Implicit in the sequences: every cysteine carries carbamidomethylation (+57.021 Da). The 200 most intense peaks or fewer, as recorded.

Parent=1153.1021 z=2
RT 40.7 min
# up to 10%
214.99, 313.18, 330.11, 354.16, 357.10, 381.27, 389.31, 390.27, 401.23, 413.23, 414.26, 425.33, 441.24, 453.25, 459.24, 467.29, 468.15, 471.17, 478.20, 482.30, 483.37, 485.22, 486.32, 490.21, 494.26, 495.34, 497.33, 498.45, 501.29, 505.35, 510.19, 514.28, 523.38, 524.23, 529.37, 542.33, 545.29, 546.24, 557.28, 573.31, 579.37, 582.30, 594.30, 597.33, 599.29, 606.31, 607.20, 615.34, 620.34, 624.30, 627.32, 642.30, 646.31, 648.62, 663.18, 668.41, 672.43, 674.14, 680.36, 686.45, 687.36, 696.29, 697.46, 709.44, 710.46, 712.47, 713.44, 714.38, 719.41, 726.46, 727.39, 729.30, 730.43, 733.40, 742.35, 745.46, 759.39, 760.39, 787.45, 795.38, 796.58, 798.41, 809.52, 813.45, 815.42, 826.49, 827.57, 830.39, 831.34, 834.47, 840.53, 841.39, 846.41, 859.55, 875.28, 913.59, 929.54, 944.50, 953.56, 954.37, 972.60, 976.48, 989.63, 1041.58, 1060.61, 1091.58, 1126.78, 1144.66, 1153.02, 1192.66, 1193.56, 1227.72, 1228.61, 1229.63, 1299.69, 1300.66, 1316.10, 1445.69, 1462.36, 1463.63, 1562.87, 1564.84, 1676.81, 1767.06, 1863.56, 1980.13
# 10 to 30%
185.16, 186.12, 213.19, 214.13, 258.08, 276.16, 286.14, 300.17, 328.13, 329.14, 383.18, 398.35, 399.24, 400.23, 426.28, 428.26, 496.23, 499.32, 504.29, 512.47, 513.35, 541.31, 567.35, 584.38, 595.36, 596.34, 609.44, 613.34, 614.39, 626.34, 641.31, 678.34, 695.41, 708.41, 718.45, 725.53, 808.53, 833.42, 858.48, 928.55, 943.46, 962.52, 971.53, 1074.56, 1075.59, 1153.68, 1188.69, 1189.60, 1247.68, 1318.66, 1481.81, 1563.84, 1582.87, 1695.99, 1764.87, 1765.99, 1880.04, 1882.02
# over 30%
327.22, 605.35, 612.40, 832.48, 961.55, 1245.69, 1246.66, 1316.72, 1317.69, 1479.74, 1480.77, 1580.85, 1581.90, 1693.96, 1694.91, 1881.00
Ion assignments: 276.16 = y2 +EK | 389.31 = y3 +I | 504.29 = y4 +D | 605.35 = y5 +T | 718.45 = y6 +L | 832.48 = y7 +N | 961.55 = y8 +E | 1074.56 = y9 +L | 1188.69 = y10 +N | 1245.69 = y11 +G | 1316.72 = y12 +A | 1479.74 = y13 +Y | 1580.85 = y14 +T | 1693.96 = y15 +L | 1764.87 = y16 +A | 1880.04 = y17 +D | 213.19 = b2 +IV | 327.22 = b3 +N | 426.28 = b4 +V | 541.31 = b5 +D | 612.40 = b6 +A | 725.53 = b7 +L | 826.49 = b8 +T | 989.63 = b9 +Y | 1060.61 = b10 +A | 486.32 = y4-H2O | 815.42 = y7-NH3 | 1227.72 = y11-H2O | 1228.61 = y11-NH3 | 1299.69 = y12-NH3 | 1562.87 = y14-H2O | 1563.84 = y14-NH3 | 523.38 = b5-H2O | 524.23 = b5-NH3 | 594.30 = b6-H2O | 595.36 = b6-NH3 | 708.41 = b7-NH3 | 808.53 = b8-H2O | 971.53 = b9-H2O | 185.16 = a2 | 398.35 = a4 | 513.35 = a5 | 584.38 = a6 | 505.35 = y4 M+1 | 542.33 = b5 M+1 | 606.31 = y5 M+1 | 613.34 = b6 M+1 | 719.41 = y6 M+1 | 726.46 = b7 M+1 | 833.42 = y7 M+1 | 962.52 = y8 M+1 | 1075.59 = y9 M+1 | 1189.60 = y10 M+1 | 1229.63 = y11-NH3 M+1 | 1246.66 = y11 M+1 | 1300.66 = y12-NH3 M+1 | 1317.69 = y12 M+1 | 1480.77 = y13 M+1 | 1564.84 = y14-NH3 M+1 | 1581.90 = y14 M+1 | 1694.91 = y15 M+1 | 1765.99 = y16 M+1 | 1881.00 = y17 M+1
Interpretation: IVNVDALTYAGNLENLTDIEK (confidence 0.99)
Mods: none
Precursor error: +2.1 ppm
Share of listed intensity explained: 59%
Bonds covered: 18 of 20
Residues whose order the peaks leave open: I1-V2, E20-K21

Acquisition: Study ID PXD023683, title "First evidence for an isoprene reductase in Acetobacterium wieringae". Recorded for this sample: organism: enrichment culture (Acetobacterium wieringae and Comamonas sp.); material: cells; medium: H2/bicarbonate minimal medium; treatment: isoprene; time: 10 days. The proteins were cleaved with trypsin. How were the spectra acquired? On Orbitrap Fusion Lumos, using HCD. Fragment masses are of low resolution, good to about 0.5 m/z.